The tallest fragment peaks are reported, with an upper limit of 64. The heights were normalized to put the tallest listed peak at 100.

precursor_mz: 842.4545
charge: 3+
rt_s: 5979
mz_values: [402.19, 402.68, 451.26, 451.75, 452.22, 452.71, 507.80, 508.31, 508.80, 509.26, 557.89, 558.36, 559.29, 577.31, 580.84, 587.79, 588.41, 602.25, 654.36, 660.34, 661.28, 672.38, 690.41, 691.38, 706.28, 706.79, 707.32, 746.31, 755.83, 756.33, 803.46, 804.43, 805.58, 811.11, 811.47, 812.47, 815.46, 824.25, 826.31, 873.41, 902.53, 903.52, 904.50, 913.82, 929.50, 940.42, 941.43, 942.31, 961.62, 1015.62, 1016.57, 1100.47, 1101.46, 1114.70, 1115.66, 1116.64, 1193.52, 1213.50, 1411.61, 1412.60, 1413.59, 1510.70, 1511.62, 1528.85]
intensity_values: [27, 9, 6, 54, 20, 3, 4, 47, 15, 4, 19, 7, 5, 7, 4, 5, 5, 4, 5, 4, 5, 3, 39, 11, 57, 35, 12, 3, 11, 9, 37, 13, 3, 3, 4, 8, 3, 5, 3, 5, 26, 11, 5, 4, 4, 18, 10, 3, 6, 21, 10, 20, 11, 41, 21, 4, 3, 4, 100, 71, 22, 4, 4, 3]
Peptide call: [TMTpro]-AGGSLLVLVPTLC[Carbamidomethyl]PLC[Carbamidomethyl]EEHR
Assignment confidence: 0.90
Competing matches: -
Monoisotopic mass: 2524.3466 Da; Mass error: -2.0 ppm; Share of listed intensity explained: 75%; Cleavages seen: 9 of 19; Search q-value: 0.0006; Order not shown by the fragments: A1-S4, P10-T11, P14-R20
Ion assignments:
m/z 940.42: y7
m/z 1100.47: y8
m/z 1213.50: y9
m/z 1411.61: y11
m/z 706.28: y11²⁺
m/z 1510.70: y12
m/z 755.83: y12²⁺
m/z 812.47: y13²⁺
m/z 577.31: b4
m/z 690.41: b5
m/z 803.46: b6
m/z 402.19: b6²⁺
m/z 902.53: b7
m/z 451.75: b7²⁺
m/z 1015.62: b8
m/z 508.31: b8²⁺
m/z 1114.70: b9
m/z 557.89: b9²⁺
m/z 826.31: y6-NH3
m/z 672.38: b5-H2O
m/z 691.38: b5+i
m/z 804.43: b6+i
m/z 903.52: b7+i
m/z 941.43: y7+i
m/z 1016.57: b8+i
m/z 1101.46: y8+i
m/z 1115.66: b9+i
m/z 1412.60: y11+i
m/z 1511.62: y12+i

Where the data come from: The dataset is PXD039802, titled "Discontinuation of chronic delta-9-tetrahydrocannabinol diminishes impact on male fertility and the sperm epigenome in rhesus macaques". In terms of species, the sample is from Macaca mulatta. The protein sample was treated with trypsin for digestion. Run on Orbitrap Fusion. Fragment masses are of low resolution, good to about 0.5 m/z.